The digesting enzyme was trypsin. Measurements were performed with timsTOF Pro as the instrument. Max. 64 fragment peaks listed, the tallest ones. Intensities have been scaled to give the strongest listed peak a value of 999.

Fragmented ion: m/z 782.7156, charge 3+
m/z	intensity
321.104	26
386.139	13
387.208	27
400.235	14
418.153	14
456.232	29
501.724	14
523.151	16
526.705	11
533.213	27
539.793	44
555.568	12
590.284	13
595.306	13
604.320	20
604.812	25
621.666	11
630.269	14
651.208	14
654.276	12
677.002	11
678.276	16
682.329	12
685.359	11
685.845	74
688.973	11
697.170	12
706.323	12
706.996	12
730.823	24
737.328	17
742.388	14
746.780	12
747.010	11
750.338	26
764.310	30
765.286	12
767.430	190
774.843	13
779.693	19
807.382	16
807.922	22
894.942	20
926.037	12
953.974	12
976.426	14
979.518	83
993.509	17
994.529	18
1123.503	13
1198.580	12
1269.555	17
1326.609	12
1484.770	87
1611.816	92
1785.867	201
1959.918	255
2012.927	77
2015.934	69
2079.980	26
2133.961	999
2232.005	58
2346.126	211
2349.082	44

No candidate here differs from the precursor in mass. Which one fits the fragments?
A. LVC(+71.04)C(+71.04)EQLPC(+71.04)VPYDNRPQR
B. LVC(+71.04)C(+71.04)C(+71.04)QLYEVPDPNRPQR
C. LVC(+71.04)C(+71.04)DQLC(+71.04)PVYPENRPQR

Option B: LVC(+71.04)C(+71.04)C(+71.04)QLYEVPDPNRPQR.

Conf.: very high, 99%
Peak labels: {"400.235": "y3", "767.430": "y6", "979.518": "y8", "539.793": "y9(2+)", "604.320": "y10(2+)", "685.845": "y11(2+)", "742.388": "y12(2+)", "1611.816": "y13", "1785.867": "y14", "1959.918": "y15", "2133.961": "y16", "387.208": "b3", "976.426": "b7", "595.306": "y10-H2O(2+)", "2346.126": "p", "523.151": "internal-C(+71.04)C(+71.04)C(+71.04)", "651.208": "internal-C(+71.04)C(+71.04)C(+71.04)Q"}